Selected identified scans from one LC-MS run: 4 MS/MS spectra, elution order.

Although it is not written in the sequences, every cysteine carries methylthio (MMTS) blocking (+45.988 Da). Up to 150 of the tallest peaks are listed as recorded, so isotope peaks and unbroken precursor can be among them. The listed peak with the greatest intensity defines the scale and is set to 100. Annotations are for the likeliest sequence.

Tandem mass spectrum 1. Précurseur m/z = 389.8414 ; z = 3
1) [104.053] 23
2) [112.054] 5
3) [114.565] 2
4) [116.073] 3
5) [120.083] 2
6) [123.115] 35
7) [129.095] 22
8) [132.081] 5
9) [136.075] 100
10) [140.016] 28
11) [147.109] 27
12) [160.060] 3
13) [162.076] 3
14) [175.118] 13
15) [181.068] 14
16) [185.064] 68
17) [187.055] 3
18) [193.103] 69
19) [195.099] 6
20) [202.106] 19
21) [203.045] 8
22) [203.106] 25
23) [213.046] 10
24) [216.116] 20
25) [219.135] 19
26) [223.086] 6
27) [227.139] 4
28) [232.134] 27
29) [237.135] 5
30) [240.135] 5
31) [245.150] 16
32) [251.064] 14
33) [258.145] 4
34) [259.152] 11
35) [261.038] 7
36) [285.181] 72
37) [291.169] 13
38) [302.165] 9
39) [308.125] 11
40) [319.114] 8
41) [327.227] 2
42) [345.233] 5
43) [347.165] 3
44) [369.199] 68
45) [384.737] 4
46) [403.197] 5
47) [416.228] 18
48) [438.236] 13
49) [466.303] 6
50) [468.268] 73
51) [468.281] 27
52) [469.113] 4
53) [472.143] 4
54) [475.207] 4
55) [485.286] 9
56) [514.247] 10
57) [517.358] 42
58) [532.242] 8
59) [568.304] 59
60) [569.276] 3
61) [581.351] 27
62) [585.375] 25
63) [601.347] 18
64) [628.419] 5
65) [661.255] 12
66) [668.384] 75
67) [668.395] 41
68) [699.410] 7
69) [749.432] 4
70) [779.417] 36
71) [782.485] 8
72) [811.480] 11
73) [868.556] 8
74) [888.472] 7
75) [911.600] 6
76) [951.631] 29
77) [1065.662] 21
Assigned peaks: Y immonium 136.08 | y1 175.12 | b2-H2O 261.04 | GYS internal 308.13 | y3 369.20 | y7²⁺ 416.23 | y4 468.27 | y5 581.35 | y6 668.38 | y8 888.47
Top candidate: ECGYSLVHGR selected as M+1
Certainty: 99%

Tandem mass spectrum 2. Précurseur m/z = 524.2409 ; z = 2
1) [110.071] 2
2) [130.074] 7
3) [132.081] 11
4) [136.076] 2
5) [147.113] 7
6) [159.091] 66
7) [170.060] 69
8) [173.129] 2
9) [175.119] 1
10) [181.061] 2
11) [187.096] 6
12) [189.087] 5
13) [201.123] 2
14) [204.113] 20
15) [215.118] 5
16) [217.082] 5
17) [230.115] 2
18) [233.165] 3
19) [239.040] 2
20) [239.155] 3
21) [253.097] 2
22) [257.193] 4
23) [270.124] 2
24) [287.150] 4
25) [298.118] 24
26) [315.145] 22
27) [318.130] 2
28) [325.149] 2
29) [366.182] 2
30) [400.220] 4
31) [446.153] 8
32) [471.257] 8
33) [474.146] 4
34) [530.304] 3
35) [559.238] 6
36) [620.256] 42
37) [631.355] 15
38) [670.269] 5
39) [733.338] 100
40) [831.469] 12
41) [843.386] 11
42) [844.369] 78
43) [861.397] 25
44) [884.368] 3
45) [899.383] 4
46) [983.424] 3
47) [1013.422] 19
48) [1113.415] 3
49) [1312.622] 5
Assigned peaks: y1 147.11 | W immonium 159.09 | a2 287.15 | b2-NH3 298.12 | b2 315.15 | AD[Dehydrated]GV internal 325.15 | y4 400.22 | y5 471.26 | y6 620.26 | y7 733.34 | y8-H2O 843.39 | y8-NH3 844.37 | y8 861.40
Top candidate: WQICAD[Dehydrated]GVK
Certainty: 85%

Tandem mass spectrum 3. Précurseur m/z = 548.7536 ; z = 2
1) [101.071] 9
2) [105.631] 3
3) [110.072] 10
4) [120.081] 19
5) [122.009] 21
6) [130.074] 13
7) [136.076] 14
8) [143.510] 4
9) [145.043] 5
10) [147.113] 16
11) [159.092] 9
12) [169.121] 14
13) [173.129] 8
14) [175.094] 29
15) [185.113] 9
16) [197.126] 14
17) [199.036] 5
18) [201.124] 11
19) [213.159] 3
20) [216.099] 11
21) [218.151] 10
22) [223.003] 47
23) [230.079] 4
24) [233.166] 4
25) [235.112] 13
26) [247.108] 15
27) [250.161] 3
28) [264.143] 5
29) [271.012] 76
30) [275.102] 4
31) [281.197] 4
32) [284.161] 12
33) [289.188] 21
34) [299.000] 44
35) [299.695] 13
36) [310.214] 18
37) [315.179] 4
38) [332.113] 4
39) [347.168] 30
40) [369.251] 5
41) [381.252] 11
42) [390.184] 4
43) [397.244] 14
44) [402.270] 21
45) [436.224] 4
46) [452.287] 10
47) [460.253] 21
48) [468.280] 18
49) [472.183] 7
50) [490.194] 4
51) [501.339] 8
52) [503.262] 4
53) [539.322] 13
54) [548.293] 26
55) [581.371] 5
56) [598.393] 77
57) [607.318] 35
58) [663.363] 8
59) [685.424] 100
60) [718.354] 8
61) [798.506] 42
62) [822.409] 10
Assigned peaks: a1 122.01 | y1 147.11 | y2-NH3 201.12 | y2 218.15 | SPV internal 284.16 | y3 289.19 | b2 299.00 | y6²⁺ 299.70 | PVL internal 310.21 | PVLA internal 381.25 | ISPV internal 397.24 | y4 402.27 | PVLAA internal 452.29 | y5 501.34 | y6-NH3 581.37 | y6 598.39 | y7 685.42 | y8 798.51
Top candidate: CCISPVLAAK
Certainty: 99%

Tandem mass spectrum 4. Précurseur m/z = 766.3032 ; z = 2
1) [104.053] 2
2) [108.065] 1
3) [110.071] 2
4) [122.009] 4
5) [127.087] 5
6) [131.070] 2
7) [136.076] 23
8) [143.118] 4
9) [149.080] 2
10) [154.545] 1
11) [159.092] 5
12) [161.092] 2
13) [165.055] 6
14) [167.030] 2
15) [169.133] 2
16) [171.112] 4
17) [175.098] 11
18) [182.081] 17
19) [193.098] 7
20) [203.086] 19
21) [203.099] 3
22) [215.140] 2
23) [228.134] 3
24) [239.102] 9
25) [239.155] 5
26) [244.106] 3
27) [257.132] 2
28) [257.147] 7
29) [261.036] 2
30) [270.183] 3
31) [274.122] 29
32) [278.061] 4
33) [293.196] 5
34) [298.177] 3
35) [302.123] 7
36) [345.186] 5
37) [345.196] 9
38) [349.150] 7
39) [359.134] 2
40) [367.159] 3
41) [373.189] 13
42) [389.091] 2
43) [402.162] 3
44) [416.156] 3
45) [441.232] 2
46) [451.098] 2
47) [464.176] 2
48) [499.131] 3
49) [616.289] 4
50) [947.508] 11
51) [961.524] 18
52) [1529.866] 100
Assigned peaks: M immonium 104.05 | Y immonium 136.08 | W immonium 159.09 | y1 182.08 | b2 203.09 | y2 239.10 | AVV internal 270.18 | b3 274.12 | a4 345.20 | y3-H2O 349.15 | WGD internal 359.13 | y3 367.16 | b4 373.19 | GWGD internal 416.16 | GDEC internal 451.10 | y4-NH3 499.13
Top candidate: AMAVVGWGDECQGY
Certainty: 90%

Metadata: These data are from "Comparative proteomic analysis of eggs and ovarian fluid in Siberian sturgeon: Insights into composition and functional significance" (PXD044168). Material from Acipenser baerii was analysed. The proteins underwent trypsin digestion. Source instrument: Orbitrap Exploris 480.